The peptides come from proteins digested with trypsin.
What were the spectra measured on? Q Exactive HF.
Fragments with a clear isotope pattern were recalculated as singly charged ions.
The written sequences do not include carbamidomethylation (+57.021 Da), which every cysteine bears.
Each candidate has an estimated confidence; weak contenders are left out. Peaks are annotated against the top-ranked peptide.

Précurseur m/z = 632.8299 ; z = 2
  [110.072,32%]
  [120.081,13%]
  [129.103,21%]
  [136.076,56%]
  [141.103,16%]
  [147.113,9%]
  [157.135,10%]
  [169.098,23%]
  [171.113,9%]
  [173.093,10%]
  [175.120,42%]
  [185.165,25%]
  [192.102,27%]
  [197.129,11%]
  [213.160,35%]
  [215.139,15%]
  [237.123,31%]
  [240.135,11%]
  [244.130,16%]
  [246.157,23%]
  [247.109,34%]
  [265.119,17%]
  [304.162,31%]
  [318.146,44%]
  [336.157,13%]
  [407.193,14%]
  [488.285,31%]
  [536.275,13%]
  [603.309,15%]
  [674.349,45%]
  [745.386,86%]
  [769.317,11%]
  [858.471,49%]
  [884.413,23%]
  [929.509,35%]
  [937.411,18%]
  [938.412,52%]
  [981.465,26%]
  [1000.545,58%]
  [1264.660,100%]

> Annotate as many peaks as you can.
y1 175.12, y2 246.16, y4 488.29, y5 603.31, y6 674.35, y7 745.39, y8 858.47, y9 929.51, y10 1000.55, b2 265.12, b3 336.16, b4 407.19, b2-18 247.11, b3-18 318.15, a2 237.12, prec 1264.66, int TA 173.09, int TAA 244.13, immonium Y 136.08

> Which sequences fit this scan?
1) YTAALAADIEAR	99%

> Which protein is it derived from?
Leucine--tRNA ligase (leuS, A0ABY3Z6D1), residues 16 to 27.

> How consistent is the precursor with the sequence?
Computed m/z 632.8302, giving -0.5 ppm error.

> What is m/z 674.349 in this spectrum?
The signal at m/z 674.349 is annotated y6: the last 6 residues (ADIEAR), charge 1+.